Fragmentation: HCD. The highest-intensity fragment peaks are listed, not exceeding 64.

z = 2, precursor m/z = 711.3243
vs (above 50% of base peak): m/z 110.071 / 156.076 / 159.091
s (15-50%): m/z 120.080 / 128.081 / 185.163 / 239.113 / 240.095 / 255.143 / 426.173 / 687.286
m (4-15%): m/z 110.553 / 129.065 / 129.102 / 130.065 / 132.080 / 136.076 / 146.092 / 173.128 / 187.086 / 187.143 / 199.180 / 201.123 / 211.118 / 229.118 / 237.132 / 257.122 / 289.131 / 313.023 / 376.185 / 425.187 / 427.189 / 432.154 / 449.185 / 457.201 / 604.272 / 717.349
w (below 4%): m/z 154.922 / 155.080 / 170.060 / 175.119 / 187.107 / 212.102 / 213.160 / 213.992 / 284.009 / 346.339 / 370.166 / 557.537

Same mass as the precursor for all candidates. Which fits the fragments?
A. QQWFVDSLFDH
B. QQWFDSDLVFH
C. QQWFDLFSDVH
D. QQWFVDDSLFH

C, peptide QQWFDLFSDVH.

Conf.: 0.99
Annotated peaks:
immonium H	110.071
immonium F	120.080
y1	156.076
immonium W	159.091
DL-CO internal	201.123
DL internal	229.118
y2-H2O	237.132
b2-H2O	239.113
b2-NH3	240.095
y2	255.143
b2	257.122
y3	370.166
FDL internal	376.185
b3-H2O	425.187
b3-NH3	426.173
y4	457.201
y5	604.272
b5-H2O	687.286
y6	717.349